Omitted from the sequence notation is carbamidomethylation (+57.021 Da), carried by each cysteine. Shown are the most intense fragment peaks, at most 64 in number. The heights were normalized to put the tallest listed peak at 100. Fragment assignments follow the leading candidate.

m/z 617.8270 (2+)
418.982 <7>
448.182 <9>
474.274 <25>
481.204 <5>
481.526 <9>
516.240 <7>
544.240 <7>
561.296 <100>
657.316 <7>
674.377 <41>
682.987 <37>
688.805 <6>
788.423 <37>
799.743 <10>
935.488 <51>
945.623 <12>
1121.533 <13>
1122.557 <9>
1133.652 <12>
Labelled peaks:
* 561.296 = y5
* 674.377 = y6 +I
* 788.423 = y7 +N
* 935.488 = y8 +F
* 544.240 = b5-NH3
* 657.316 = b6-NH3
* 448.182 = int(GEFN)
Candidates:
- LGEFNISGIER	99%
Mods: none | Monoisotopic mass: 1233.6354 Da | Mass error: +3.3 ppm | Matched intensity: 62% | Bonds covered: 4 of 10 | Precursor neutral mass: 1233.639 Da | Stretches of unproven order: L1-E3, S7-R11

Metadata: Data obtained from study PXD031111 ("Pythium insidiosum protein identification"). Origin (species): Pythium sp. PV So7. Sample details: strain: Pi-S; material: cell-free culture filtrate; medium: Sabouraud dextrose broth; time: 7 days; treatment: 25 °C (ambient temperature). The sample was digested using trypsin. Instrument of acquisition: Bruker Daltonics micrOTOF series.